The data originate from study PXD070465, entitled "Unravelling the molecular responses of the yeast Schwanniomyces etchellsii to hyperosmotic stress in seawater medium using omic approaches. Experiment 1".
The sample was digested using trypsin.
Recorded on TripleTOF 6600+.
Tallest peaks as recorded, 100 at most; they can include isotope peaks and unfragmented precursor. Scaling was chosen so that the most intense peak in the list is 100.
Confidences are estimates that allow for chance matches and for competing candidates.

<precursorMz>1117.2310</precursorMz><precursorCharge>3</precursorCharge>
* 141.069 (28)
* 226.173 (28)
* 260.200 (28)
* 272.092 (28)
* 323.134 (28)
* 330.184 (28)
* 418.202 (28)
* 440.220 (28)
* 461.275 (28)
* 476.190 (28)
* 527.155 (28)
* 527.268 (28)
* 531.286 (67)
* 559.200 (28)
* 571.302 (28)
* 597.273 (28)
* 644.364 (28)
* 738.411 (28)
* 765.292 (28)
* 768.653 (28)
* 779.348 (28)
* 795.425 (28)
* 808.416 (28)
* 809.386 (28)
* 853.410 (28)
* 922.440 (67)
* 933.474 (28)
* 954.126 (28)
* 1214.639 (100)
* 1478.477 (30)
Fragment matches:
1214.639	y23^2+
531.286	y4
922.440	b8
330.184	b3-H2O
461.275	b4
644.364	y5
Putative peptide: VTFLSDC[Carbamidomethyl]VGPEVEKAVNGGSDGQVFLLENLR [60%]